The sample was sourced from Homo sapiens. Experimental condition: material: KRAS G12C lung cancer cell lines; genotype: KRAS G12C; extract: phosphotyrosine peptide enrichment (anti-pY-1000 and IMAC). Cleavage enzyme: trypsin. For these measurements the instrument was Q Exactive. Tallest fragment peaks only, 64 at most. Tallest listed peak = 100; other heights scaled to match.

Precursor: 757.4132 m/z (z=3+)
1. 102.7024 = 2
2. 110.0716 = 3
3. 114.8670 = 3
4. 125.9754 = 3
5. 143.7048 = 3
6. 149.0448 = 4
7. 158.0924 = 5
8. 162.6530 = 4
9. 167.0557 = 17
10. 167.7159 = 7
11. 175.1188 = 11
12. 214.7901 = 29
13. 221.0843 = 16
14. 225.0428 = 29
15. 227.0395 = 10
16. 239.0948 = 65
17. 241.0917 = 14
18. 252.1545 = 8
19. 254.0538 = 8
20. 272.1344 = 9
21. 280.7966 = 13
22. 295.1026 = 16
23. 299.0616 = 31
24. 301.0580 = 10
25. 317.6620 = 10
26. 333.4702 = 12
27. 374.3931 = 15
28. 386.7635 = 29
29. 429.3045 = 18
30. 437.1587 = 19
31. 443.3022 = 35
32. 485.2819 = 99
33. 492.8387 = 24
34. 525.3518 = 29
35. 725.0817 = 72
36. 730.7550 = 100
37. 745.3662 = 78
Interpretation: [+229.1629]-K[+229.1629]GQLVY[+79.9663]GQLMEPVNR
Assignment confidence: 90%
Other candidates: none
Formula: C92[13C]8H167N24[15N]2O29PS
Error: +5.2 ppm
Intensity explained: 34%
Cleavages seen: 6 of 14
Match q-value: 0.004
Order taken from the database: K1-Q3, Y6-L9, M10-E11, P12-N14
Peak labels: 158.0924 = y1-NH3, 175.1188 = y1, 272.1344 = y2-NH3, 386.7635 = b3^2, 443.3022 = b4^2, 485.2819 = y4, 492.8387 = b5^2, 745.3662 = y6